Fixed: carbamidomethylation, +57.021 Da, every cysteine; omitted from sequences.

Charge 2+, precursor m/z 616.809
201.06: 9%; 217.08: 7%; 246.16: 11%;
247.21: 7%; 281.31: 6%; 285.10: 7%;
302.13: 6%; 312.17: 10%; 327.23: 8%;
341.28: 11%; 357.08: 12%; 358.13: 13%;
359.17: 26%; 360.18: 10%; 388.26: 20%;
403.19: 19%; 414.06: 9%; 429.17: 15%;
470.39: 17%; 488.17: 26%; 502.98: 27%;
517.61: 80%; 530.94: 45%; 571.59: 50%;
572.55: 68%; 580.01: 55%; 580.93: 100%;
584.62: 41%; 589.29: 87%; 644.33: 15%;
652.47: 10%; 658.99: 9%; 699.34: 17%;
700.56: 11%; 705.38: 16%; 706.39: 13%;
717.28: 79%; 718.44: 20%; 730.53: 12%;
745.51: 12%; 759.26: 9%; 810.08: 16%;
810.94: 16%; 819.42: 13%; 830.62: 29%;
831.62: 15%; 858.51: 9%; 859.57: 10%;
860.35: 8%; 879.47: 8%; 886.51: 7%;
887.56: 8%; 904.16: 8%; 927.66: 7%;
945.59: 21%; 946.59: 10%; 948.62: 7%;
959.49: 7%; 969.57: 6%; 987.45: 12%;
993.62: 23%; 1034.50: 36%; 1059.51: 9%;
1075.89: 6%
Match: TGEDLQTEIAR
Match probability: 99%
Lower-ranked matches: none
Elemental formula: C50H85N15O21; Monoisotopic mass: 1231.6044 Da; Cleavages seen: 7 of 10; Neutral mass: 1231.603 Da; Order not fixed by the main ion series: T1-E3, A10-R11
What each peak is:
246.16 → y2+
341.28 → y3-H2O+
359.17 → y3+
403.19 → b4+
488.17 → y4+
589.29 → y5+
644.33 → b6+
699.34 → y6-H2O+
717.28 → y6+
718.44 → y6+ iso1
745.51 → b7+
830.62 → y7+
831.62 → y7+ iso1
927.66 → y8-H2O+
945.59 → y8+
946.59 → y8+ iso1
959.49 → a9+
969.57 → b9-H2O+
987.45 → b9+

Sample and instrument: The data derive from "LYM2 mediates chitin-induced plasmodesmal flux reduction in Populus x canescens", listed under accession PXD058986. This one is from Populus tremula x Populus alba. Sample details: strain: INRA 717-1B4; material: leaf; extract: chitin bead affinity pull-down, SDS-PAGE gel slice in-gel tryptic digest. Protease: trypsin. Spectra were acquired on LTQ Orbitrap Velos. Expect fragment mass errors of up to 0.5 m/z.